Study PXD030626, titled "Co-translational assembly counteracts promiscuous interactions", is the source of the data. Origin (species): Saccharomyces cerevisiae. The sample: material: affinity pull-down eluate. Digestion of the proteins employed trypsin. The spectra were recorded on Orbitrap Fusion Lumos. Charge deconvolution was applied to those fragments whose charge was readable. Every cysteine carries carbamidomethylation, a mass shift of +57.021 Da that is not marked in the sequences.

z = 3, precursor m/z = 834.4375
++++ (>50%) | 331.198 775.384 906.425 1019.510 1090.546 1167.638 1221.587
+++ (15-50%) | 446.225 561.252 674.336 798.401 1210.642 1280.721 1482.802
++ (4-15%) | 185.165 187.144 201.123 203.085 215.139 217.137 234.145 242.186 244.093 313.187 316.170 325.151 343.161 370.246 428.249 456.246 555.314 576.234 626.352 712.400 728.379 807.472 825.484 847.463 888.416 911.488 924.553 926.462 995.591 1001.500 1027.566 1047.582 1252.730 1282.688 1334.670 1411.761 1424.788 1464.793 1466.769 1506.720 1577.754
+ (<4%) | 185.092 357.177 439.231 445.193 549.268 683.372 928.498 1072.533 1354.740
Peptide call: LKQPGSTIVAGDIMAIMTLDDPSK
Estimated confidence: 0.99
Modified residues: none
Elemental formula: C108H185N27O36S2
Theoretical neutral mass: 2500.2917 Da
Share of listed intensity explained: 84%
Cleavages seen: 17 of 23
Protein's organism: Saccharomyces cerevisiae
Precursor neutral mass: 2500.291 Da
Order not fixed by the main ion series: L1-K2, P4-T7, G11-D12, S23-K24
Peak identities:
906.43,y8
1090.55,y10
775.38,y7
1019.51,y9
331.20,y3
1167.64,b12
1221.59,y11
674.34,y6
1280.72,b13
561.25,y5
1482.80,b15
446.23,y4
825.48,b8
370.25,b3
924.55,b9
1506.72,y14
343.16,internal-PGST
242.19,b2
456.25,internal-PGSTI
1334.67,y12
1411.76,b14
316.17,internal-IMA
1252.73,a13
995.59,b10
555.31,internal-PGSTIV
712.40,b7
1577.75,y15
234.15,y2
888.42,y8-H2O
244.09,internal-AGD
1001.50,y9-H2O
203.09,internal-MA
807.47,b8-H2O
313.19,y3-H2O
187.14,internal-TI-CO
215.14,internal-TI
1464.79,b15-H2O
445.19,internal-TLDD
185.09,internal-PS
1072.53,y10-H2O
357.18,internal-AGDI